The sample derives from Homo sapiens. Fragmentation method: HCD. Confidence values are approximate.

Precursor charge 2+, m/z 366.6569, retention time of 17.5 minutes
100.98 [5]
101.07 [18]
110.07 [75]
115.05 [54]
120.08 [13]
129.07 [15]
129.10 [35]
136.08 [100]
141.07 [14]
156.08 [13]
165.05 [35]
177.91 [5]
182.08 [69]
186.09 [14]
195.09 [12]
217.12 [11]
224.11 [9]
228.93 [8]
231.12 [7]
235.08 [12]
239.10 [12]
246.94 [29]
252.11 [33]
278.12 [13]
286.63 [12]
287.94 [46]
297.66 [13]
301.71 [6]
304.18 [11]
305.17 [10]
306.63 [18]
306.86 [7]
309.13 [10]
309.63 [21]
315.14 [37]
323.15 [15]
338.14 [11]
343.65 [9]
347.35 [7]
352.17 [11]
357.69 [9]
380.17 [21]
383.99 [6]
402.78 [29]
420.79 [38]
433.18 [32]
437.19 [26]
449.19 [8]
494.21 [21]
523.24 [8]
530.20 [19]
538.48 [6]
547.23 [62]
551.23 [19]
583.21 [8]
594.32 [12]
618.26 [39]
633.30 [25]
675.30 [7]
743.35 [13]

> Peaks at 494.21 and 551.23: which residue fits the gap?
A difference of 57.02 is observed; it matches glycine (G), residue mass 57.02.

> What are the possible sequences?
GGANHGGY (confidence 0.99)

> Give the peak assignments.
101.07: int. GA-CO
110.07: imm H
115.05: b2
129.07: int. GA
136.08: imm Y
182.08: y1
186.09: b3
195.09: int. HG
239.10: y2
252.11: int. NH
309.13: int. NHG
309.63: y6^2
323.15: int. ANH
338.14: y7^2
380.17: int. GANH
433.18: y4
437.19: b5
494.21: b6
530.20: y5-NH3
547.23: y5
551.23: b7
618.26: y6